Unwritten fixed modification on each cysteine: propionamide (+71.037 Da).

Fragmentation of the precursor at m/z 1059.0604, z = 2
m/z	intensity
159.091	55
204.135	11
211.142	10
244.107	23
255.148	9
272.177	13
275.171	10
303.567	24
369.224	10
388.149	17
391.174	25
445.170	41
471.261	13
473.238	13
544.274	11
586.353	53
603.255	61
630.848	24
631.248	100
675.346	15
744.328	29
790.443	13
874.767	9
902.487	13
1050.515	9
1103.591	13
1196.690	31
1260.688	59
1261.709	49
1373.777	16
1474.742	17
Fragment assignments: y2 = 204.135; y3 = 275.171; y6 = 586.353; y8 = 790.443; y12 = 1260.688; y12^2+ = 630.848; y13 = 1373.777; b3 = 388.149; b4 = 445.170; b5 = 631.248; b6 = 744.328; y12-64 = 1196.690; b9-17 = 1050.515; a5 = 603.255; int LP = 211.142; int GW = 244.107; int FGW = 391.174; int PLLM(+15.99) = 471.261; int PLLM(+15.99)GF = 675.346; immonium W = 159.091
Call: (-17.03)-QEFGWILPLLM(+15.99)GFPLTAGK [99%]
Modifications: cyclisation to pyroglutamate on the N-terminus and oxidation on M11
Calculated mass: 2116.1067 Da
Precursor mass error: -0.2 ppm
Share of listed intensity explained: 77%
Backbone bonds with an ion: 9 of 18
Source protein: Carboxylic ester hydrolase (BREH1, Q5MYB8)
Residues: 352-370
Measured neutral mass: 2116.106 Da
Residues the ladder does not order: Q1-F3, P8-M11, G12-F13, P14-T16, G18-K19

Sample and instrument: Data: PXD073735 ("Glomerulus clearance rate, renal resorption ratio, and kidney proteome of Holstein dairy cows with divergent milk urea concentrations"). This sample is of Bos taurus origin. Recorded for this sample: strain: German Holstein; material: kidney cortex and medulla; medium: total mixed ration, 15% crude protein. The peptides result from digestion with trypsin. Instrument: Q Exactive HF.